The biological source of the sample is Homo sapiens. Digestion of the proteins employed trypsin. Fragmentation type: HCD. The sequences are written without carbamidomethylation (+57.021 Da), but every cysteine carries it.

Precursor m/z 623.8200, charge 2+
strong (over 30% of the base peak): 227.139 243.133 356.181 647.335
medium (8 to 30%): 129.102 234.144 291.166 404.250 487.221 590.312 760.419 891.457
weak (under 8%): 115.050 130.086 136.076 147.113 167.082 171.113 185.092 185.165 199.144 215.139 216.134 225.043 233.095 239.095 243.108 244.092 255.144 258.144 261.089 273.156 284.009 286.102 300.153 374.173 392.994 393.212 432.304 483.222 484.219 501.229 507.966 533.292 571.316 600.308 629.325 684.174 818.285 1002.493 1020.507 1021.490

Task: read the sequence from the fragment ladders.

The precursor ion at m/z 623.8200 carries charge 2+, so its neutral mass is 1245.625 Da.

Stepping through the y ions from the C-terminus, beginning from water plus a proton (19.018):
y1 147.113: +128.095 = K
y2 234.144: +87.031 = S
y3 291.166: +57.022 = G
y4 404.250: +113.084 = L/I
y5 533.292: +129.042 = E
y6 590.312: +57.020 = G
y7 647.335: +57.023 = G
y8 760.419: +113.084 = L/I
y9 891.457: +131.038 = M
y10 1020.507: +129.050 = E
From the end of the y ladder to the whole peptide (MH+): 226.13 = a stretch of undetermined residues

b series, reading in from the N-terminus, initial value a proton (1.007):
b(n) 227.139: +226.132 = a stretch of undetermined residues
b(n) 356.181: +129.042 = E
b(n) 487.221: +131.040 = M
b(n) 600.308: +113.087 = L/I

Reading, N- to C-terminus: {226.132}EMLGGELGSK (unresolved stretches are given as masses). Leu and Ile weigh the same, so both are written L.

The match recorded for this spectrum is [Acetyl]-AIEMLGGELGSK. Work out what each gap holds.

- [Acetyl]-AI: calculated 226.132, observed 226.132
The whole peptide comes to 1245.627 Da, against 1245.625 measured.

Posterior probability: 99%
Fragment ions:
- y1, 147.113
- y2, 234.144
- y3, 291.166
- y4, 404.250
- y5, 533.292
- y6, 590.312
- y7, 647.335
- y8, 760.419
- y9, 891.457
- y10, 1020.507
- b2, 227.139
- b3, 356.181
- b4, 487.221
- b5, 600.308
- y1-H2O, 129.102
- y1-NH3, 130.086
- y2-H2O, 216.134
- y3-H2O, 273.156
- y7-H2O, 629.325
- y10-H2O, 1002.493
- a2, 199.144
- int. GG, 115.050
- int. LG, 171.113
- int. IE-CO, 215.139
- int. EM-CO, 233.095
- int. IE, 243.133
- int. GGE, 244.092
- int. LGS, 258.144
- int. EM, 261.089
- int. GEL, 300.153
- int. IEM, 374.173